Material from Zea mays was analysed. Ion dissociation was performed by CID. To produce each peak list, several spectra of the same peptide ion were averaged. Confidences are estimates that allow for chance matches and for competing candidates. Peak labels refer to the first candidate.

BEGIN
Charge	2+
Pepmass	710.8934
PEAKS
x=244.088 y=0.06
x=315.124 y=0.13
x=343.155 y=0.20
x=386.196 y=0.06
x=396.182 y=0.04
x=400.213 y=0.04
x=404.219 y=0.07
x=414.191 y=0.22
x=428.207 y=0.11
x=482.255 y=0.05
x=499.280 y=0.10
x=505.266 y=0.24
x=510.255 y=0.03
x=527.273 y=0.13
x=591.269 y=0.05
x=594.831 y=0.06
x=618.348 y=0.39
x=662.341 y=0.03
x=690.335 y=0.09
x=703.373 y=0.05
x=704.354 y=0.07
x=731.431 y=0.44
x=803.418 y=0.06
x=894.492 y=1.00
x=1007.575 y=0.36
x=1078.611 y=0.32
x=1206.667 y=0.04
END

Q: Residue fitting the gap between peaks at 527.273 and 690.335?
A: The gap equals 163.062 and corresponds to tyrosine (Y), which has a residue mass of 163.063.

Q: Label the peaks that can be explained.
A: 244.088: internal N(+0.98)Q, 315.124: internal N(+0.98)QA, 343.155: b3, 386.196: a4, 396.182: b4-H2O, 404.219: y4, 414.191: b4, 428.207: internal N(+0.98)QAI, 499.280: a5, 505.266: y5, 527.273: b5, 594.831: y11-H2O 2+, 618.348: y6, 662.341: a6, 690.335: b6, 731.431: y7, 803.418: b7, 894.492: y8, 1007.575: y9, 1078.611: y10, 1206.667: y11

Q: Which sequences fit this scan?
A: VN(+0.98)QAIYLLTTGAR (confidence 90%); alternatively VNQ(+0.98)AIYLLTTGAR (confidence 10%)
The site of the modification is ambiguous.

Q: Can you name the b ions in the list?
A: b3, b4, b5, b6 and b7.

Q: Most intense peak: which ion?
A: m/z 894.492 is labelled y8, which refers to the last 8 residues (YLLTTGAR), charge 1+.

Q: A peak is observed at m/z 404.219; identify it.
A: At m/z 404.219: y4, corresponding to the last 4 residues (TGAR), charge 1+.

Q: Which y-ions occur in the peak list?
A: y4, y5, y6, y7, y8, y9, y10 and y11.